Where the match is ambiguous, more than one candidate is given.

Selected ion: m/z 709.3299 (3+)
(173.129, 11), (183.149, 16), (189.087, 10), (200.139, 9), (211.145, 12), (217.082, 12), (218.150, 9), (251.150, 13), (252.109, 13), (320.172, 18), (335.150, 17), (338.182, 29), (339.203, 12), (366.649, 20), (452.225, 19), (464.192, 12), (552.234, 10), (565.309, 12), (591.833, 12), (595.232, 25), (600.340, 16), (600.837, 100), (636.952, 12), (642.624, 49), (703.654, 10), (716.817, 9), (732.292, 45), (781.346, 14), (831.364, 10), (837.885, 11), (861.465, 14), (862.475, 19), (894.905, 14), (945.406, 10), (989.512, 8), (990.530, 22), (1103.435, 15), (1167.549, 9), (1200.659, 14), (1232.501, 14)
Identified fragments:
* 335.150 = y2 +C[Carbamidomethyl]R
* 464.192 = y3 +E
* 595.232 = y4 +M
* 732.292 = y5 +H
* 366.649 = y5(2+)
* 831.364 = y6 +V
* 945.406 = y7 +N
* 552.234 = y9(2+) +GT
* 1232.501 = y10 +E
* 716.817 = y12(2+) +TV
* 781.346 = y13(2+) +E
* 837.885 = y14(2+) +I
* 894.905 = y15(2+) +N
* 642.624 = y16(3+) +H
* 338.182 = b3 +SLH
* 452.225 = b4 +N
* 565.309 = b5 +I
* 320.172 = b3-H2O
* 173.129 = a2
* 703.654 = parent-NH3(3+)
* 251.150 = int(LH)
* 252.109 = int(HN)
Leading candidate: SLHNIETVEGTNVHMEC[Carbamidomethyl]R, 99%
Calculated monoisotopic mass: 2124.9681 Da | Bond coverage: 13 of 17 | Protein: Titin (PSYICH_LOCUS13344, A0A9P0D1M7) | Species: Psylliodes chrysocephalus | Observed mass: 2124.968 Da | Residues the ladder does not order: S1-L2, T7-V8, G10-T11, C17-R18

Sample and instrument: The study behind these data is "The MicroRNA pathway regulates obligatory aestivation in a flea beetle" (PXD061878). Organism: Psylliodes chrysocephalus. Whole bodies of four females pooled, urea/thiourea extraction, chloroform/methanol precipitation, trypsin digestion in RapiGest, C18 StageTip cleanup; nano-LC reversed phase on Q Exactive HF, data-dependent top-10 HCD, label-free quantification in MaxQuant. Recorded for this sample: material: whole body, adult females (pool of 4). Protease for the digest: trypsin. The fragments were produced by HCD.